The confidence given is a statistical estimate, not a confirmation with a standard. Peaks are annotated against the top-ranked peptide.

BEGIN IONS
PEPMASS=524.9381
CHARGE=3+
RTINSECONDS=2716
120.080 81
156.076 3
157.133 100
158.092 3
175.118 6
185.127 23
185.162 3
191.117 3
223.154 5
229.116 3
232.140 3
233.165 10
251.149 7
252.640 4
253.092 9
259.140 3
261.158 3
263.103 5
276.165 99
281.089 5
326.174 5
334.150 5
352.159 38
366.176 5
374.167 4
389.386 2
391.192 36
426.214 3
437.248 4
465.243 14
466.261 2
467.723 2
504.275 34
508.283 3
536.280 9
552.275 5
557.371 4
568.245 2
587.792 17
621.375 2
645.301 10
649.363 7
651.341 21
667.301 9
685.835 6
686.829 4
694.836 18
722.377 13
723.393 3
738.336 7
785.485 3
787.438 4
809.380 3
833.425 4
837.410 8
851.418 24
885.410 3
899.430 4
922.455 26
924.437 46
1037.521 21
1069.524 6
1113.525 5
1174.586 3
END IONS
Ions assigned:
* 175.118 = y1
* 276.165 = y2
* 391.192 = y3
* 504.275 = y4
* 252.640 = y4++
* 651.341 = y5
* 326.174 = y5++
* 722.377 = y6
* 837.410 = y7
* 924.437 = y8
* 1037.521 = y9
* 1174.586 = y10
* 587.792 = y10++
* 645.301 = y11++
* 694.836 = y12++
* 185.127 = b2
* 536.280 = b5
* 649.363 = b6
* 851.418 = b8
* 426.214 = b8++
* 922.455 = b9
* 1069.524 = b10
* 158.092 = y1-NH3
* 259.140 = y2-NH3
* 374.167 = y3-NH3
* 685.835 = y12-H2O++
* 157.133 = a2
* 508.283 = a5
* 223.154 = internal HI-CO
* 229.116 = internal LD
* 233.165 = internal FL-CO
* 251.149 = internal HI
* 253.092 = internal DH
* 261.158 = internal FL
* 352.159 = internal VDH
* 366.176 = internal DHI
* 465.243 = internal IVDH
* 120.080 = immonium F
Interpretation: AIVDHISDAFLDTR (99%)
Molecular formula: C69H109N19O23
Monoisotopic mass: 1571.7944 Da
Precursor error: -1.2 ppm
Bonds covered: 12 of 13
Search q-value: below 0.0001
From protein: Alpha-catenin-like protein hmp-1 (hmp-1, P90947)
Residues: 379-392
Organism: Caenorhabditis elegans

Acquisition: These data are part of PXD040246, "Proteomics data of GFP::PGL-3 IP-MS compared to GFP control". Organism: Caenorhabditis elegans. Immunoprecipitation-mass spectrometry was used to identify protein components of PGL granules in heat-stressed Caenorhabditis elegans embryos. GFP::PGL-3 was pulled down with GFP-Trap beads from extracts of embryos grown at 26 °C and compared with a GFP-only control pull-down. The sample: material: embryos; treatment: heat stress (26 °C); extract: GFP-Trap immunoprecipitation. Peptides were generated by digestion with trypsin. Spectra were recorded on Orbitrap Exploris 480 using HCD fragmentation.